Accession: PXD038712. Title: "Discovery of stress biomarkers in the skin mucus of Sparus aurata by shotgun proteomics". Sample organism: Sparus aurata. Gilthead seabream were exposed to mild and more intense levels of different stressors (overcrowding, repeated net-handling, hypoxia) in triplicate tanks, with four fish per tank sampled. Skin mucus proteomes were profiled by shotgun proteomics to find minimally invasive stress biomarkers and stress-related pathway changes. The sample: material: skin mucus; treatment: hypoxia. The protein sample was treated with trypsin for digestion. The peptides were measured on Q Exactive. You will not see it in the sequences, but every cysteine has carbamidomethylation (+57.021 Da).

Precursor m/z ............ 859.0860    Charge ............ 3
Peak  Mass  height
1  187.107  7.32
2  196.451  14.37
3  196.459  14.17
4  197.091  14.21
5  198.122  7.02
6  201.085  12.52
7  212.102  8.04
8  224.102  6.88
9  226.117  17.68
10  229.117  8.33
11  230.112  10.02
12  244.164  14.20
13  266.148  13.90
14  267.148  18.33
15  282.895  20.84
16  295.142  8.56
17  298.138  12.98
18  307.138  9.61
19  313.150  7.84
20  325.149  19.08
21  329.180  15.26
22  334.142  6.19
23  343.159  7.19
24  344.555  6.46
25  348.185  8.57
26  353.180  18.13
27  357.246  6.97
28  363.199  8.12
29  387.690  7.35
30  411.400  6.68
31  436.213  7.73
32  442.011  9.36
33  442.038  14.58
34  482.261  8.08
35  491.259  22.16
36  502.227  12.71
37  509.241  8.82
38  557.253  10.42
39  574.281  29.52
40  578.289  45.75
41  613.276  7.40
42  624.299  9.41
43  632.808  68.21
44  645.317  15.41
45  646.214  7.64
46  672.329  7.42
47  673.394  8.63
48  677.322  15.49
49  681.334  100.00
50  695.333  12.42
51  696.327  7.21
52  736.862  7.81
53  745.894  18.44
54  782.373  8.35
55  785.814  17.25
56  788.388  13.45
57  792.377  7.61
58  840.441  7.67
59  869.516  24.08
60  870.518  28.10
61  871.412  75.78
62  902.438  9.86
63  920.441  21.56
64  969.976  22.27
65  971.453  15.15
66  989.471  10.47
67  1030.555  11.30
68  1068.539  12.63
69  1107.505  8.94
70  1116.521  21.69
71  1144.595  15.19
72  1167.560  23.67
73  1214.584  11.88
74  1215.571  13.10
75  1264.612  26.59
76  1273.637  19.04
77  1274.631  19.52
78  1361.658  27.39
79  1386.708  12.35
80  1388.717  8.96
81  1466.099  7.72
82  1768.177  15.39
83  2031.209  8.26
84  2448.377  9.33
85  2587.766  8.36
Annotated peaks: 348.19 y3 +NSK | 574.28 y5 +PE | 645.32 y6 +A | 871.41 y8 +PE | 436.21 y8^2 | 1167.56 y11 +PAQ | 1264.61 y12 +P | 632.81 y12^2 | 1361.66 y13 +P | 681.33 y13^2 | 969.98 y19^2 | 295.14 b2 +FF | 902.44 b9 | 989.47 b10 +S | 1214.58 b12 +PQ | 230.11 y4-H2O^2 | 557.25 y5-NH3 | 624.30 y12-NH3^2 | 672.33 y13-H2O^2 | 971.45 b10-H2O | 267.15 a2 | 266.15 int. PPA | 298.14 int. PEA | 313.15 int. SPQ | 343.16 int. PGST | 353.18 int. PPAS | 363.20 int. PPPA | 491.26 int. PPPAQ | 578.29 int. PPASPQ
Putative peptide: FFPGSTPPASPQPPPAQPEAPENSK
Confidence in the match: 99%
Formula: C117H171N29O37; Calculated mass: 2574.2391 Da; Intensity explained: 49%; Backbone bonds with an ion: 11 of 24; Organism: Sparus aurata